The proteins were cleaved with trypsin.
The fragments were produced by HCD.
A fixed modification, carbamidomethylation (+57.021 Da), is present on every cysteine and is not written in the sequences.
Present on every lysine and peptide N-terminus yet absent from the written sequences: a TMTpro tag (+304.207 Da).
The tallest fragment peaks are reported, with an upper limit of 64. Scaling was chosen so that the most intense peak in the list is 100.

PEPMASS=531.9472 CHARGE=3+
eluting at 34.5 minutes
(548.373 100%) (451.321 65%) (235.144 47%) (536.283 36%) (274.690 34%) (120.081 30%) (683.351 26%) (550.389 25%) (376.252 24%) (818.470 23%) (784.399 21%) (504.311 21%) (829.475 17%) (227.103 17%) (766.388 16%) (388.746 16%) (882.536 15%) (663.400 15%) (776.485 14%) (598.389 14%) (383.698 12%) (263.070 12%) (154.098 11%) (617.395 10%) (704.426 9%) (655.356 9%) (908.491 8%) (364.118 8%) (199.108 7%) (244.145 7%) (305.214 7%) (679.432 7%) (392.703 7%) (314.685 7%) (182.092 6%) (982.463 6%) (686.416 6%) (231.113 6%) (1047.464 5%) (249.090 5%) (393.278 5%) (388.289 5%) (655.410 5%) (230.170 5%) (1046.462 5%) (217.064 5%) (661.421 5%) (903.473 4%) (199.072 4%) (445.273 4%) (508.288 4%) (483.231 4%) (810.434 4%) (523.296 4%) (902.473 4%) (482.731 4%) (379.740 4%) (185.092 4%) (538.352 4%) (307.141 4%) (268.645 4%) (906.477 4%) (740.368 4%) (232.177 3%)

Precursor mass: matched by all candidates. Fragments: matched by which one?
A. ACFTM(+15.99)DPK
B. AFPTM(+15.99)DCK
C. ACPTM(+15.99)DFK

The answer is A.

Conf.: 99%
Peak annotations:
120.08 → imm(F)
249.09 → internal TM(+15.99)
263.07 → internal M(+15.99)D
274.69 → y(2)++
305.21 → whole tag
364.12 → internal TM(+15.99)D
376.25 → b(1)+
451.32 → y(1)+
508.29 → a(2)+
536.28 → b(2)+
548.37 → y(2)+
655.36 → a(3)+
663.40 → y(3)+
683.35 → b(3)+
766.39 → b(4)-H2O+
784.40 → b(4)+
810.43 → y(4)+
982.46 → b(6)-CH4SO+
1046.46 → b(6)+
1047.46 → b(6)+ isotope